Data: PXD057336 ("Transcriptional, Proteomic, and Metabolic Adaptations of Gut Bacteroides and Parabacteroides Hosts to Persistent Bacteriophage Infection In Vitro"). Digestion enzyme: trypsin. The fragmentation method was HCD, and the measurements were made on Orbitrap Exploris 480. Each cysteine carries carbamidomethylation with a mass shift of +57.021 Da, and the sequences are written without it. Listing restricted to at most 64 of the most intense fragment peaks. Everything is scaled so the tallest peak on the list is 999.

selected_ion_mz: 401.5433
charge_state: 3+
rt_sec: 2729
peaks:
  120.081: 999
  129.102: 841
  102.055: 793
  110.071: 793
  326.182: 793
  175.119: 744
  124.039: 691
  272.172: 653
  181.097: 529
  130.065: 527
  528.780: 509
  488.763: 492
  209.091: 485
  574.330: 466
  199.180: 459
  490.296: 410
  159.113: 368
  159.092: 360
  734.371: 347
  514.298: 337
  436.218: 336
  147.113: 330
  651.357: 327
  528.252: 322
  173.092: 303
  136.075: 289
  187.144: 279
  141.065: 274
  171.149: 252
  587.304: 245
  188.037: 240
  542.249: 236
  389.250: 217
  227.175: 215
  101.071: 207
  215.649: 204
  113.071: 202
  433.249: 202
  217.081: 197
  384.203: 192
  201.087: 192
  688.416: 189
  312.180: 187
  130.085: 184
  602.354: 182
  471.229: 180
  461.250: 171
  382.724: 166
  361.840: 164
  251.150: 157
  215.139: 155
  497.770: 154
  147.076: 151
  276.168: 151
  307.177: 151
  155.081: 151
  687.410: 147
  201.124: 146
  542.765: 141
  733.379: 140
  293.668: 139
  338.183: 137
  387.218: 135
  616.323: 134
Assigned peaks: {"y1": 175.119, "y2": 272.172, "y4": 514.298, "y5": 651.357, "y5++": 326.182, "y6++": 382.724, "y7++": 433.249, "y8++": 497.770, "b2": 209.091, "y8-H2O++": 488.763, "a2": 181.097, "imm Q": 101.071, "imm E": 102.055, "imm H": 110.071}
Proposed sequence: [Gln->pyro-Glu]-QPETIHIEPR
Match probability: 99%
Close rivals: nothing close
Modifications: cyclisation to pyroglutamate on the N-terminus | Formula: C53H83N15O17 | Monoisotopic mass: 1201.6091 Da | Backbone bonds with an ion: 7 of 9 | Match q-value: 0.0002 | Observed mass: 1201.608 Da | Order not shown by the fragments: Q1-P2, I7-E8